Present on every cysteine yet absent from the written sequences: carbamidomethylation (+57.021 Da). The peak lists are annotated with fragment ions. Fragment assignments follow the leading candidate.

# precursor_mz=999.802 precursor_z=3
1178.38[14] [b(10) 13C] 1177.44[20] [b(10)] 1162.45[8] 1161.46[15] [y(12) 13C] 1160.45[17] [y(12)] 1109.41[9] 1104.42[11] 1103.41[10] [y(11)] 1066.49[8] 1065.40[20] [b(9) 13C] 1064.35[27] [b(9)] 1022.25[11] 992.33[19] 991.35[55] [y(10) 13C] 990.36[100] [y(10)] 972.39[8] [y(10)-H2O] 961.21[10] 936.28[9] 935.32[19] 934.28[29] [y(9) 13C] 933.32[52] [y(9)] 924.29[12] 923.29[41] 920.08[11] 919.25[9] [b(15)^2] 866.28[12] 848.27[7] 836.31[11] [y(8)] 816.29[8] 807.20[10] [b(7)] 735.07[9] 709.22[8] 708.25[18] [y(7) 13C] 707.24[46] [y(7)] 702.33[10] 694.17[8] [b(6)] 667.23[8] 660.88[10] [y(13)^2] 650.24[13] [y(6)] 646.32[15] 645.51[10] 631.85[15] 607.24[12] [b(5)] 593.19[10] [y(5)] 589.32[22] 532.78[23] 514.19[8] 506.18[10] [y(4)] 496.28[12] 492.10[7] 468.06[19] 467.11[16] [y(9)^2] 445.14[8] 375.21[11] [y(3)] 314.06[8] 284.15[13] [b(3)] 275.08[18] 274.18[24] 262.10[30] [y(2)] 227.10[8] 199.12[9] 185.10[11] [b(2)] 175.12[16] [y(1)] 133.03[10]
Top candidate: SPVCYSLQELLLCNCGLGPEGGSMLSR (0.99)
Modified residues: only the fixed ones
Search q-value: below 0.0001
Measured neutral mass: 2996.384 Da

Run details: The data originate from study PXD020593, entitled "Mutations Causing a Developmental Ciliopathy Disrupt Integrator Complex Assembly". The study's record names Drosophila melanogaster and Homo sapiens. Sample conditions: strain: S2. Protein digestion was performed with trypsin. Tandem mass spectra were obtained on Orbitrap Fusion. Fragments were measured at unit resolution, so match them within 0.5 m/z.